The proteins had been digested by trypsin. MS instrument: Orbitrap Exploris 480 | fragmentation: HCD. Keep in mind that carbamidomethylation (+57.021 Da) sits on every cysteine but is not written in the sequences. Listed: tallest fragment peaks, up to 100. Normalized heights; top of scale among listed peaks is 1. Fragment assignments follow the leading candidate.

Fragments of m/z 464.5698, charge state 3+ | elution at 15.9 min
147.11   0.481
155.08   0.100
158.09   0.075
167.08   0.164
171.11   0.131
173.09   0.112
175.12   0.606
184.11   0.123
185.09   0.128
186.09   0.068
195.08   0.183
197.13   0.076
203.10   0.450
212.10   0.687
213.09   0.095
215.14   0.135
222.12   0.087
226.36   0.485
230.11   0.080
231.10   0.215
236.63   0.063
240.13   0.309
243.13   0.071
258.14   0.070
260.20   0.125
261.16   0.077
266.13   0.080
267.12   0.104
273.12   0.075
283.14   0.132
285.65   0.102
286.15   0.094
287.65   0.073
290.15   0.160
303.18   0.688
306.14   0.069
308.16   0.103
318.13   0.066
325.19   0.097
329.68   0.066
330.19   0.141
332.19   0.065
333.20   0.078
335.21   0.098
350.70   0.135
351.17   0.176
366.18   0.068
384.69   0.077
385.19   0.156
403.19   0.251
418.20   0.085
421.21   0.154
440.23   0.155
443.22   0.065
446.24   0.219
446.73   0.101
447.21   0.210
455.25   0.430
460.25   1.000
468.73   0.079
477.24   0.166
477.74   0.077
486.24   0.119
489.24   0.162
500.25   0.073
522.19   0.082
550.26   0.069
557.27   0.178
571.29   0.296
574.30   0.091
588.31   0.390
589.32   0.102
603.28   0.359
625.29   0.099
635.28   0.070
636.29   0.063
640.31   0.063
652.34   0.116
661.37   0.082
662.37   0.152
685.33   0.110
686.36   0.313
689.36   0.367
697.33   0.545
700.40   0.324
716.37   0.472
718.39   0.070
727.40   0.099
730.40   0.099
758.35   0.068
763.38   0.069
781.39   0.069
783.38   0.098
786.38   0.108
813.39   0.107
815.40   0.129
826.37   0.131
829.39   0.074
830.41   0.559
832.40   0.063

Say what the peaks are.
y1 175.12, y2 290.15, y4 460.25, y5 588.31, y6 689.36, y9++ 486.24, b3 421.21, y1-NH3 158.09, y2-NH3 273.12, y4-NH3 443.22, y5-H2O++ 285.65, y9-H2O++ 477.24, y9-NH3++ 477.74, b2-H2O 240.13, b4-H2O 500.25, b5-H2O 557.27, b6-H2O 685.33, b7-H2O 786.38, PGQ internal 283.14, KYPG internal 446.24

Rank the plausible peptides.
EKYPGQTQGLDR (0.99)

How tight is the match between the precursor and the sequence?
The error is +2.5 ppm, given a calculated m/z of 464.5686.

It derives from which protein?
Spermatogenesis-associated protein 2 (SPATA2, Q9UM82), residues 431 to 442.

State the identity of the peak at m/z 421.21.
mz=421.21; ion=b3; description=the first 3 residues (EKY), charge 1+

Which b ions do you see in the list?
b3.